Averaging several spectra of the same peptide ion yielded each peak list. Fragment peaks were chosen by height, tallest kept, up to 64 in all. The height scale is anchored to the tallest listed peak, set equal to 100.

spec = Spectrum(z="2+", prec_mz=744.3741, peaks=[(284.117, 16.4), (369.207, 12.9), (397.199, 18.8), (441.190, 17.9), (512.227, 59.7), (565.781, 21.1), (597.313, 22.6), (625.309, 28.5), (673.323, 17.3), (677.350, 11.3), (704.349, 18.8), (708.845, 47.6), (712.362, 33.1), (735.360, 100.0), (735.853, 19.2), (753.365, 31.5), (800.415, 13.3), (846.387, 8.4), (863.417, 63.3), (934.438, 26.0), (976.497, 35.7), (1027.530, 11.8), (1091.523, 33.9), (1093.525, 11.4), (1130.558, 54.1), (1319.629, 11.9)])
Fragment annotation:
  284.12 b3
  369.21 a4
  397.20 b4
  441.19 PDLD internal
  512.23 b5
  597.31 a6
  625.31 b6
  708.85 y13^2
  712.36 precursor-64^2
  735.36 y7
  735.85 precursor-17^2
  753.37 b7
  846.39 y8-17
  863.42 y8
  976.50 y9
  1027.53 y10-64
  1091.52 y10
  1319.63 y12
Candidate: APDLDIQGM(+15.99)EGVVK
Chance of being right: 99%
Also possible: n/a
Mods: oxidation on M9 | Elemental formula: C63H106N16O23S | Calculated monoisotopic mass: 1486.7337 Da | Explained intensity: 77% | Protein: Ferredoxin-thioredoxin reductase, variable chain (P80680) | Residues: 36-49 | Species: Zea mays | Stretches of unproven order: G8-K14

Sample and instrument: Source organism: Zea mays. Precursor fragmentation: CID.